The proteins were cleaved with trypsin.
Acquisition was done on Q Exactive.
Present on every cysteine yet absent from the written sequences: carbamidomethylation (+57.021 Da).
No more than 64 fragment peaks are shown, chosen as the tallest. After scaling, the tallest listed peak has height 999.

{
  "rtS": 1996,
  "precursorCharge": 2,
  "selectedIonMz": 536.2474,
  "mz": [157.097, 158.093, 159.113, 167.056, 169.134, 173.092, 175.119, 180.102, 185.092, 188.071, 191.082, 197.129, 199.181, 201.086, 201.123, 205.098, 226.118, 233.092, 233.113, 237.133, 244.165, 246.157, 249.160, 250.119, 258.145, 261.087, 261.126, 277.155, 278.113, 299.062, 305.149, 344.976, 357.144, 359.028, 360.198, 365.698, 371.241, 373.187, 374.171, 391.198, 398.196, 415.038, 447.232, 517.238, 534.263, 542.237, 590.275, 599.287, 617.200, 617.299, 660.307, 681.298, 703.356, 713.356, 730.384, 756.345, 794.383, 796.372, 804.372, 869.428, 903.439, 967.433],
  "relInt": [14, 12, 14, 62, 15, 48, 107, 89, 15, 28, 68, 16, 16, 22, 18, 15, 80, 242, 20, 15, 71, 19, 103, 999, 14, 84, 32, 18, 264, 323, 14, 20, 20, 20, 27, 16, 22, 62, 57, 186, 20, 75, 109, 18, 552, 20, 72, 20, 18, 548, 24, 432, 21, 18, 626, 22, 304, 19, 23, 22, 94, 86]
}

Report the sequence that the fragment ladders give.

A neutral mass of 1070.480 Da follows from the precursor at m/z 536.2474 with charge 2+.

y ions in order from the C-terminus, measured from water plus a proton (19.018):
y1 175.119: +156.101 = R
y2 246.157: +71.038 = A
y3 360.198: +114.041 = N
y4 447.232: +87.034 = S
y5 534.263: +87.031 = S
y6 681.298: +147.035 = M(+15.99)
y7 794.383: +113.085 = L/I
Mass difference, last y ion to MH+: 277.10 = tentatively N + Y, order unknown

The b ladder begins at 1.007 (a proton) and is read from the N-terminus:
b2 278.113: +277.106 = tentatively N + Y, order unknown
b3 391.198: +113.085 = L/I

Result: [277.106 Da]LM(ox)SSNAR, incomplete where a mass is shown. Leu and Ile weigh the same, so both are written L.

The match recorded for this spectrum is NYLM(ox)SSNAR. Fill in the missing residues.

The gap of 277.106 is NY, calculated 277.106.
Calculated mass 1070.481 Da; observed 1070.480 Da.

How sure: 0.99
Matched peaks: 158.093: y1-NH3, 175.119: y1, 246.157: y2, 249.160: internal YL-CO, 250.119: a2, 261.087: b2-NH3, 261.126: internal LM(ox), 277.155: internal YL, 278.113: b2, 360.198: y3, 373.187: b3-H2O, 374.171: b3-NH3, 391.198: b3, 447.232: y4, 517.238: y5-NH3, 534.263: y5, 617.299: y6-CH4SO, 681.298: y6, 730.384: y7-CH4SO, 794.383: y7